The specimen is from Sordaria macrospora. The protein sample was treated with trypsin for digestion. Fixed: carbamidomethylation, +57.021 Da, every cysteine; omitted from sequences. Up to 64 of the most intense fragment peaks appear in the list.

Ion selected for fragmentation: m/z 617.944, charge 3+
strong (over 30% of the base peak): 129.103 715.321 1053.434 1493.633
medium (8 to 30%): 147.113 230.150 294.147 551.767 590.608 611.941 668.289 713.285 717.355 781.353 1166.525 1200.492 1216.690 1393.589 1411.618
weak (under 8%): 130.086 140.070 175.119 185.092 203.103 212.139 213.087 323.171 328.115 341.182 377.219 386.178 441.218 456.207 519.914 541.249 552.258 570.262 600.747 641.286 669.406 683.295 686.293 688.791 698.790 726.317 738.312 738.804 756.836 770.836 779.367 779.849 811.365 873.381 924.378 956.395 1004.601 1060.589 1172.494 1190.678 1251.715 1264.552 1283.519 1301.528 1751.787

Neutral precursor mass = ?
In daltons, 1850.810, from (m/z − 1.00728) × 3.

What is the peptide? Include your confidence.
ETKPDDNRDPNEFM[Oxidation]K
Confidence: near certain, 99%

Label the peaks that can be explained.
y1-18 = 129.10, y1-17 = 130.09, y1 = 147.11, a2 = 203.10, b2-18 = 213.09, y2-64 = 230.15, y2 = 294.15, int. PDD = 328.12, b3-18 = 341.18, y3-64 = 377.22, int. DNR = 386.18, y3 = 441.22, int. KPDD = 456.21, y13^3 = 541.25, y4-18 = 552.26, y4 = 570.26, p-18^3 = 611.94, y10^2 = 641.29, b6-18 = 668.29, b6 = 686.29, y11^2 = 698.79, int. PDDNRD = 713.29, y6-64 = 717.36, y12-18^2 = 738.31, y12-17^2 = 738.80, b13-18^2 = 770.84, y13-64^2 = 779.37, b13^2 = 779.85, y6 = 781.35, y13^2 = 811.37, y9 = 1166.53, b11-18 = 1264.55, b12-18 = 1393.59, b12 = 1411.62, y12 = 1493.63